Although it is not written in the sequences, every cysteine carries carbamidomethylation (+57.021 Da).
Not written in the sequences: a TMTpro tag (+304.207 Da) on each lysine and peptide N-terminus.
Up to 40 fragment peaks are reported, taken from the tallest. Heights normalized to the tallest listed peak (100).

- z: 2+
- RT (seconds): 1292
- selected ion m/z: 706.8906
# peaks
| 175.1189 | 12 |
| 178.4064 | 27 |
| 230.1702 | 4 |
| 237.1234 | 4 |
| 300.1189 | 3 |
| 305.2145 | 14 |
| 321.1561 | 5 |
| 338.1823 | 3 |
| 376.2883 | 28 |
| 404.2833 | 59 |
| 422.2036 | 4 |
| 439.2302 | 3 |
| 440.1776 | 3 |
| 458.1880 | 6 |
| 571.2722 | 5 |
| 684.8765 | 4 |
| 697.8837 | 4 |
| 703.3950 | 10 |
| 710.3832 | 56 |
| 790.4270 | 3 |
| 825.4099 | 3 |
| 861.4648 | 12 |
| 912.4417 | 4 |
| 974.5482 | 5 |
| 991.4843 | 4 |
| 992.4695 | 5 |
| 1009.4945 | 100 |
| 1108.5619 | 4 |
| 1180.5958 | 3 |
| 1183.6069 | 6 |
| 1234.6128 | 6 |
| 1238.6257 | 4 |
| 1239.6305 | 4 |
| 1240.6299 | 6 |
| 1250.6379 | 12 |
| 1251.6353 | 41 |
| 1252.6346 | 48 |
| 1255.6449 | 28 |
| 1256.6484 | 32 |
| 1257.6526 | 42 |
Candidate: VPSDSAITYR (confidence 99%)
Molecular formula: C56[13C]7H102N14[15N]2O20
Theoretical neutral mass: 1411.7632 Da
Mass error: +2.4 ppm
Share of listed intensity explained: 56%
Cleavages seen: 9 of 9
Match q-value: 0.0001
Protein's organism: Homo sapiens
Residues the ladder does not order: none
Interpreted peaks: {"175.1189": "y1", "300.1189": "int(PSD)", "305.2145": "tag ion", "321.1561": "y2-NH3", "338.1823": "y2", "376.2883": "a1", "404.2833": "b1", "422.2036": "y3-NH3", "439.2302": "y3", "458.1880": "int(PSDSA)", "571.2722": "int(PSDSAI)", "697.8837": "prec-H2O^2", "703.3950": "b4", "710.3832": "y6", "790.4270": "b5", "825.4099": "y7", "861.4648": "b6", "912.4417": "y8", "974.5482": "b7", "991.4843": "y9-H2O", "992.4695": "y9-NH3", "1009.4945": "y9"}

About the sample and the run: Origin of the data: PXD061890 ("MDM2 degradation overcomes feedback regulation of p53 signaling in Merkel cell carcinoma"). Taxonomy: Homo sapiens. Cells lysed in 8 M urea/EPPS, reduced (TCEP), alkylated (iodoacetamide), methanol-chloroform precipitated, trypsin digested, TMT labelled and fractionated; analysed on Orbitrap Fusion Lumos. The protease here was trypsin. Spectra were acquired by HCD fragmentation; the instrument was Orbitrap Fusion Lumos.